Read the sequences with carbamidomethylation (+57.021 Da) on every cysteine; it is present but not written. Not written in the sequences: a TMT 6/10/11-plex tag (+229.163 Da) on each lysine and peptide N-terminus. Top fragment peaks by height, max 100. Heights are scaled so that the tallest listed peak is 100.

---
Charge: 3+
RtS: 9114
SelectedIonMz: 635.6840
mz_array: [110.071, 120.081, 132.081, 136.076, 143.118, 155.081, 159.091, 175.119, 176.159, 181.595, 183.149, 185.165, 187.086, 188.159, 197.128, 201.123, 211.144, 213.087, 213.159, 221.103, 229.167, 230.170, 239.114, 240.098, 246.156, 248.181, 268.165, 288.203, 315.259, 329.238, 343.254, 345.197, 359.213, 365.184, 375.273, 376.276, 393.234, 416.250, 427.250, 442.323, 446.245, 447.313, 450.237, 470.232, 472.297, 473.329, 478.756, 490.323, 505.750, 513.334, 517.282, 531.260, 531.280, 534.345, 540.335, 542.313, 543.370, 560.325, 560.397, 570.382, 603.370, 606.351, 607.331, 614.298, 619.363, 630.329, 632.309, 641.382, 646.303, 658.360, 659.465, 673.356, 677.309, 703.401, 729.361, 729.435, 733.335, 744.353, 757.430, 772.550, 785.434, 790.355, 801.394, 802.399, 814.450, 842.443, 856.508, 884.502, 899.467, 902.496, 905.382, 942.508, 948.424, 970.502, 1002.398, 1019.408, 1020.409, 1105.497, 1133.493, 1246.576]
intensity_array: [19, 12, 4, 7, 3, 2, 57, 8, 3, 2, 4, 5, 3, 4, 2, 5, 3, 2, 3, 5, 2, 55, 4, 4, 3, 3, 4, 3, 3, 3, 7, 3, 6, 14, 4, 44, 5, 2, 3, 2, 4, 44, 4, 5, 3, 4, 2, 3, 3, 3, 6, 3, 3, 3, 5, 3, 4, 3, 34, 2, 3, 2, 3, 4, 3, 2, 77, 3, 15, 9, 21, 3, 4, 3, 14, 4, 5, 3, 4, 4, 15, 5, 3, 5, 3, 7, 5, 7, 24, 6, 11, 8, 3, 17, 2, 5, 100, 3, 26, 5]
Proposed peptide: WDDSGN[Deamidated]DIIVLAK
Est. probability: 0.99
Not ruled out: none found
Calculated monoisotopic mass: 1904.0297 Da; Error: +0.3 ppm; Share of listed intensity explained: 49%; Bond coverage: 12 of 12; Precursor neutral mass: 1904.030 Da
Labelled peaks:
376.276: y1
447.313: y2
560.397: y3
659.465: y4
772.550: y5
416.250: b1
531.280: b2
646.303: b3
733.335: b4
790.355: b5
905.382: b6
1020.409: b7
1133.493: b8
1246.576: b9
543.370: y3-NH3
1002.398: b7-H2O
1105.497: a8
185.165: internal IV-CO
213.159: internal IV
159.091: immonium W
230.170: whole tag

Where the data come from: Taxon: Sus scrofa domesticus. Proteins were proteolysed with trypsin. Recorded with HCD fragmentation (instrument: Orbitrap Fusion Lumos).